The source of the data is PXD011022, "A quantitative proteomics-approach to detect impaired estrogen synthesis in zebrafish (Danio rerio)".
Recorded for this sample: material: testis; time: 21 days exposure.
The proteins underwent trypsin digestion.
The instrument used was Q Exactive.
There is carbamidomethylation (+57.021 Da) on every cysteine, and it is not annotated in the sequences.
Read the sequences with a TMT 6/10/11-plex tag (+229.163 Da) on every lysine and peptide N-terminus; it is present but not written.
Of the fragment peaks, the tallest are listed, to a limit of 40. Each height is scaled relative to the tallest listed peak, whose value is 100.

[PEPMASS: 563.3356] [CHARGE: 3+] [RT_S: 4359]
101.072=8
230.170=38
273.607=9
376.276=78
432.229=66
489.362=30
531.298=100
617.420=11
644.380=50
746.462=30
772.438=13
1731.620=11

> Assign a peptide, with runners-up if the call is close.
SDVLQAVEQIK - 0.99

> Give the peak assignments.
101.072 [imm Q], 230.170 [whole tag], 376.276 [y1], 432.229 [b2], 489.362 [y2], 531.298 [b3], 617.420 [y3], 644.380 [b4], 746.462 [y4], 772.438 [b5]

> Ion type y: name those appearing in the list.
y1, y2, y3 and y4.

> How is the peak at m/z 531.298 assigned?
Assignment for m/z 531.298: b3, i.e. the first 3 residues (SDV), charge 1+.

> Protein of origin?
Peroxiredoxin-like 2A (selenou1b, A0A8M1NBG2), residues 199 to 209.

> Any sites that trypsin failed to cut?
Zero.